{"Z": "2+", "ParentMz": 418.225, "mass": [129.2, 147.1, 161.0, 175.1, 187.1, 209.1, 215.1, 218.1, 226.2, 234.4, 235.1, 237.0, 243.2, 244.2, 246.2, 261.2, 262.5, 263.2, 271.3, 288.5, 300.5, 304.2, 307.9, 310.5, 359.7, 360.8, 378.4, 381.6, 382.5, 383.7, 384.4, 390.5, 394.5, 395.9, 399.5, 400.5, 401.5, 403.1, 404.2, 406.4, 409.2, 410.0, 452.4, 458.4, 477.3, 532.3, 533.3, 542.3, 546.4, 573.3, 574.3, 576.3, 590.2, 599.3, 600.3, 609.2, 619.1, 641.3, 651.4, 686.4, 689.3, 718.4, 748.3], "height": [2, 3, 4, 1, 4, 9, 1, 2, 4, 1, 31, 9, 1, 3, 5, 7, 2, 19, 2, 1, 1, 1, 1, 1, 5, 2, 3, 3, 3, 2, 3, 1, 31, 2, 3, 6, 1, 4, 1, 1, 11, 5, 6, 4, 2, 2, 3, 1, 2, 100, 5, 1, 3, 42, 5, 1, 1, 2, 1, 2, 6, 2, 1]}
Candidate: MMDVLVK
Estimated confidence: speculative, 30%
Alternative assignments: C(mmts)LDVLVK (speculative, 30%)
More than one peptide fits the precursor and some of the fragments.
Measured neutral mass: 834.435 Da
Labelled peaks (top candidate):
ion	m/z
y5	573.3
a2	235.1
b2	263.2
precursor-H2O++	409.2
b6	689.3
y2	246.2
y5 M+1	574.3
y4	458.4
y1	147.1
b5	590.2
y6-H2O	686.4

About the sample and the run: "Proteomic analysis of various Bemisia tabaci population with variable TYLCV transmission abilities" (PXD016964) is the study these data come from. Origin (species): Bemisia tabaci. Experimental condition: material: whole adult insects; medium: cotton seedlings. Proteins were proteolysed with trypsin. MS instrument: LTQ Orbitrap Velos. Low-resolution MS/MS; allow 0.5 m/z on fragment masses.